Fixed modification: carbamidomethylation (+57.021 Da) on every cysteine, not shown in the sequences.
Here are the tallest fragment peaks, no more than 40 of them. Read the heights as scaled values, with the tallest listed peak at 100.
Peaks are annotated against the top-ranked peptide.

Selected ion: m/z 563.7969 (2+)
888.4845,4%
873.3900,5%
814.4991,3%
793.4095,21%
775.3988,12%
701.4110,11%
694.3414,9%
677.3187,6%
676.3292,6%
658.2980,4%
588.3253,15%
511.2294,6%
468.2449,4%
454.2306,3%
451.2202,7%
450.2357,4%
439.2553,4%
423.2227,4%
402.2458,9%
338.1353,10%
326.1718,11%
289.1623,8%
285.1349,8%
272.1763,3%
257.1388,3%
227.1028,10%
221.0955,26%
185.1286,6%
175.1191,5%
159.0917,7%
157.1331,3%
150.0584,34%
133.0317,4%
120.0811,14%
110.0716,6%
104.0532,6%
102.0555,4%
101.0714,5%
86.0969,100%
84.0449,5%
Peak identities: y1 150.06; y2 221.10; b4 468.24; b6 694.34; b7 793.41; b3-NH3 338.14; b4-H2O 450.24; b4-NH3 451.22; b6-H2O 676.33; b6-NH3 677.32; b7-H2O 775.40; b8-H2O 888.48; a1 101.07; internal IA-CO 157.13; internal IA 185.13; internal PE 227.10; internal PEV 326.17; internal LPEV 439.26; E-H2O immonium 84.04; L/I immonium 86.10; E immonium 102.06; M immonium 104.05
Peptide: QPELPEVIAM
How sure: 99%
Monoisotopic mass: 1125.5740 Da | Error: +4.7 ppm | Explained intensity: 72% | Cleavages seen: 5 of 9 | Protein: Catenin delta-1 (CTNND1, O60716) | Residues: 365-374 | Protein's organism: Homo sapiens | Neutral mass: 1125.579 Da | Termini: one end was not made by the enzyme | Residues whose order the peaks leave open: Q1-L4, P5-E6

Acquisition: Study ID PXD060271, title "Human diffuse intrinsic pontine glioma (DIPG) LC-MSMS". Sampled organism(s): Homo sapiens. The protease used was trypsin. Which instrument and fragmentation? Q Exactive HF and HCD.